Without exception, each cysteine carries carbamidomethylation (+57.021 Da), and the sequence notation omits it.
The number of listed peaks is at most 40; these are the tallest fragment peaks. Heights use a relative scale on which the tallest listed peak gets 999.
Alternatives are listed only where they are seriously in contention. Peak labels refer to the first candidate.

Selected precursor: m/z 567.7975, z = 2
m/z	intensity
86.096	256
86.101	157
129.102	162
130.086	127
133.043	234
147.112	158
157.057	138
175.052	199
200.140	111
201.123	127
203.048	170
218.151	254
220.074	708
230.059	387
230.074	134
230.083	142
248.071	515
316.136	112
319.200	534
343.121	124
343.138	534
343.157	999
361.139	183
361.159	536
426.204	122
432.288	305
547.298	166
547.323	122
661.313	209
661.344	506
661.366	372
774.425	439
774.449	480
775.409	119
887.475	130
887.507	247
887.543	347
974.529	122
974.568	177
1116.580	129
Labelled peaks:
m/z 147.112: y1
m/z 218.151: y2
m/z 319.200: y3
m/z 432.288: y4
m/z 547.298: y5
m/z 661.344: y6
m/z 774.425: y7
m/z 887.507: y8
m/z 974.568: y9
m/z 248.071: b2
m/z 361.159: b3
m/z 129.102: y1-H2O
m/z 130.086: y1-NH3
m/z 200.140: y2-H2O
m/z 201.123: y2-NH3
m/z 230.059: b2-H2O
m/z 343.138: b3-H2O
m/z 133.043: a1
m/z 220.074: a2
m/z 230.074: int ND
m/z 343.157: int LND
m/z 86.096: imm. L/I
Best match: CSLLNDLTAK
Confidence in the match: almost certain, 99%
Other possibilities: -
Formula: C47H83N13O17S
Theoretical neutral mass: 1133.5751 Da
Matched intensity: 69%
Bond coverage: 9 of 9
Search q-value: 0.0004

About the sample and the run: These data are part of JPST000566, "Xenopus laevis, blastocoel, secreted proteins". Species sampled: Xenopus laevis. Proteome analysis of blastocoel fluid from Xenopus laevis embryos to identify secreted proteins, using sensitive nanoLC-MS/MS with miniaturized spray columns. NanoLC-MS/MS with miniaturized spray columns on Orbitrap Fusion Lumos, TripleTOF 5600 or Q Exactive. Enzyme used for proteolysis: trypsin.